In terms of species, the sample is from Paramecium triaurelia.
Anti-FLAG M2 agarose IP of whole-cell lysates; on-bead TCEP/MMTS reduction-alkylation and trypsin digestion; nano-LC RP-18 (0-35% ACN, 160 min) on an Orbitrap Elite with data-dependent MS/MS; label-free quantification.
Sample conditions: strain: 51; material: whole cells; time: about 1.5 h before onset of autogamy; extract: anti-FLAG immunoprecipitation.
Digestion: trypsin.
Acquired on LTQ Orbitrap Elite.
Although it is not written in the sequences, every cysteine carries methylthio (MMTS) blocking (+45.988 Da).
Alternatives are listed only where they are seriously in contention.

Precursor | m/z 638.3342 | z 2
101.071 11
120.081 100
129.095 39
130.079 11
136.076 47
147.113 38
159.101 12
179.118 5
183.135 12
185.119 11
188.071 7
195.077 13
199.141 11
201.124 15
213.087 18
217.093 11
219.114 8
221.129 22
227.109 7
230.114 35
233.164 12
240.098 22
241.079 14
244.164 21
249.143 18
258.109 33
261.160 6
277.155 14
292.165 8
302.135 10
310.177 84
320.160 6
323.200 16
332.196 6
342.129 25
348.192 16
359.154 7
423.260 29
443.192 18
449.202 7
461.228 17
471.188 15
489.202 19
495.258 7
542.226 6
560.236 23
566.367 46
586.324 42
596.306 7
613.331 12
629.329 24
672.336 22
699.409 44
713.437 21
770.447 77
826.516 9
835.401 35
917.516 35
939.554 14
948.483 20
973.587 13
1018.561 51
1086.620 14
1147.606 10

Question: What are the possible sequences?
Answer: QETFALYIYK (confidence 99%)

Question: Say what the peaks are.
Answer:
a1: 101.071
F immonium: 120.081
Y immonium: 136.076
y1: 147.113
int. FA: 219.114
a2: 230.114
b2-H2O: 240.098
b2-NH3: 241.079
b2: 258.109
int. LY: 277.155
y2-H2O: 292.165
y2: 310.177
int. TFA: 320.160
int. FAL: 332.196
b3-NH3: 342.129
int. ALY: 348.192
b3: 359.154
y3: 423.260
int. ETFA: 449.202
b4-NH3: 489.202
int. FALY: 495.258
b5-NH3: 560.236
y4: 586.324
parent-H2O^2+: 629.329
b6-H2O: 672.336
y5: 699.409
y6: 770.447
b7-H2O: 835.401
y7: 917.516
b8-H2O: 948.483
y8: 1018.561
y9: 1147.606

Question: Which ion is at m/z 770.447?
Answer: mz=770.447; ion=y6; description=the last 6 residues (ALYIYK), charge 1+